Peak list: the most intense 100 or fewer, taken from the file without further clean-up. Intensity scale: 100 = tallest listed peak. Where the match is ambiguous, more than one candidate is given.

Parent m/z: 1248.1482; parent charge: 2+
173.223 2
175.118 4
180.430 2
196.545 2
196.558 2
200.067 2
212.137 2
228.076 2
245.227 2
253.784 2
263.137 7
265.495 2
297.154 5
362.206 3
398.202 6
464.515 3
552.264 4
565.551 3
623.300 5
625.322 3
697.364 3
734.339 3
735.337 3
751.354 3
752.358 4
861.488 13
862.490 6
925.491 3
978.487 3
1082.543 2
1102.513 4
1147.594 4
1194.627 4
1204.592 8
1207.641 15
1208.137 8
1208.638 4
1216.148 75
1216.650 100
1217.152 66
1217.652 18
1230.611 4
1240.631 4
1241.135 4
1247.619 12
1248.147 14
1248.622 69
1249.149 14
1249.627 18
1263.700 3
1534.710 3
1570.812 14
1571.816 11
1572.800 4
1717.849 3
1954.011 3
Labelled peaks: 1216.65 prec-CH4SO(2+) isotope, 1216.15 prec-CH4SO(2+), 1217.15 prec-CH4SO(2+) 2nd isotope, 1217.65 prec-CH4SO(2+) 3rd isotope, 1248.15 prec(2+), 1570.81 b15, 861.49 y7-CH4SO, 1571.82 b15 isotope, 263.14 b2, 862.49 y7-CH4SO isotope, 175.12 y1, 362.21 b3, 925.49 y7
Sequence: YVVVPRPNSATISADKM(+15.99)NVVYR
Certainty: weak, 60%
Measured neutral mass: 2494.282 Da

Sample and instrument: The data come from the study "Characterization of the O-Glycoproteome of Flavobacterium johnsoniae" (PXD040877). Organism: Flavobacterium johnsoniae UW101. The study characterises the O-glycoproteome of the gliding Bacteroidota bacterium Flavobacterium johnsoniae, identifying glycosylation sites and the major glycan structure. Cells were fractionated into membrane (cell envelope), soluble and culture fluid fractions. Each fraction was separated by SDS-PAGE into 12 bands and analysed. Conditions of this sample: strain: UW101; material: soluble fraction; extract: SDS-PAGE gel bands, trypsin digest. Proteins were subjected to digestion with trypsin. The instrument was Orbitrap Fusion Lumos.